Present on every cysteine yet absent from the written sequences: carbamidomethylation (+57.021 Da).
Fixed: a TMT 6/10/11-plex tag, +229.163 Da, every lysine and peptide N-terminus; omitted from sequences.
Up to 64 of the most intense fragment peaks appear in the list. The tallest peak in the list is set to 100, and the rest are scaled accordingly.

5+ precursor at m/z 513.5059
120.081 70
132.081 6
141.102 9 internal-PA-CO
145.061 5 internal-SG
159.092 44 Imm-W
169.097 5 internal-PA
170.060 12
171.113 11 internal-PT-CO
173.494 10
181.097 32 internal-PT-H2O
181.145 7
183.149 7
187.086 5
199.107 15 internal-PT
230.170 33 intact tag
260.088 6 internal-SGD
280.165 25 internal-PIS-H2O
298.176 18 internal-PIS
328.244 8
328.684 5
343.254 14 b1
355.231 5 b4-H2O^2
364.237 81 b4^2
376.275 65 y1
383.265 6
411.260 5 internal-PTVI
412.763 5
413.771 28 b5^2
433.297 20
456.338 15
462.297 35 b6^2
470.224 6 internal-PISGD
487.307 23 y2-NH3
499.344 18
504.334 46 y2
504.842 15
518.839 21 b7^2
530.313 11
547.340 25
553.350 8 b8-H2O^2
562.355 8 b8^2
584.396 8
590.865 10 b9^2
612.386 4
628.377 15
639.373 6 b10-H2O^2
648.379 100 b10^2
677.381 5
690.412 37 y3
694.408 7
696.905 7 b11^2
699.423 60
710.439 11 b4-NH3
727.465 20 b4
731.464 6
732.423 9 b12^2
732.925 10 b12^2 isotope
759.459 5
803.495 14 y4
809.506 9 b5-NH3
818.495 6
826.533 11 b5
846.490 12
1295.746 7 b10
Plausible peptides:
1) LRLDVPISGDPAPTVIWQK (0.99)
PTMs: only the fixed ones
Chemical formula: C113[13C]8H197N27[15N]2O31
Mass error: -0.3 ppm
Intensity explained: 68%
Bonds covered: 14 of 18
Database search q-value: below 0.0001
Residues whose order the peaks leave open: R2-D4, P13-V15

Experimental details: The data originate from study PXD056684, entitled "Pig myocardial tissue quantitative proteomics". Sample from Sus scrofa domesticus. Protease used: trypsin. Acquired on Orbitrap Fusion with HCD.